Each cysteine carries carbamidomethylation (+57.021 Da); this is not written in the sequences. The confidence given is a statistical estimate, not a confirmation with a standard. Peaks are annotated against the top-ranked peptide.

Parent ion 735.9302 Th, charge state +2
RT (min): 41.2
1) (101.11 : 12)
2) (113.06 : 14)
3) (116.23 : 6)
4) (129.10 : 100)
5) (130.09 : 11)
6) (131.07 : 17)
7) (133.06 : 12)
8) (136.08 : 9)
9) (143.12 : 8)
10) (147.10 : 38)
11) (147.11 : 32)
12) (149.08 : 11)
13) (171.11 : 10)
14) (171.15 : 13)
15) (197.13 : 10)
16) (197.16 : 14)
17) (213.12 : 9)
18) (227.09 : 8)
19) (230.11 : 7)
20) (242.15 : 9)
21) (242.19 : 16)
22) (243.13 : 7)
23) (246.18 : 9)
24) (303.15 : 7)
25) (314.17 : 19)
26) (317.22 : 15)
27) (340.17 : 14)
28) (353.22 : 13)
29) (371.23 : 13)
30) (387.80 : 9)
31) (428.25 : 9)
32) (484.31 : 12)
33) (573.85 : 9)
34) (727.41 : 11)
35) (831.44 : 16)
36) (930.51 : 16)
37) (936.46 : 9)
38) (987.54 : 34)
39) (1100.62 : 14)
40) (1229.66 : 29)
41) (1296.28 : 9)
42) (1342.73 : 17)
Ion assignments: 147.11 -> y1 +K, 246.18 -> y2 +V, 317.22 -> y3 +A, 831.44 -> y8, 930.51 -> y9 +V, 987.54 -> y10 +G, 1100.62 -> y11 +I, 1229.66 -> y12 +E, 242.19 -> b2 +KL, 371.23 -> b3 +E, 484.31 -> b4 +I, 428.25 -> b8(2+), 129.10 -> y1-18, 130.09 -> y1-17, 353.22 -> b3-18, 101.11 -> a1, 727.41 -> p-17(2+), 243.13 -> int(LE)
Peptide: KLEIGVNTLADAVK
How sure: firm
Chemical formula: C65H115N17O21
Mass error: +0.3 ppm
Bond coverage: 9 of 13
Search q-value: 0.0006
Precursor neutral mass: 1469.846 Da
Order not fixed by the main ion series: K1-L2, N7-T8, L9-D11

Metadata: Cleavage enzyme: trypsin. The instrument in this experiment was Q Exactive HF; ions were fragmented by HCD.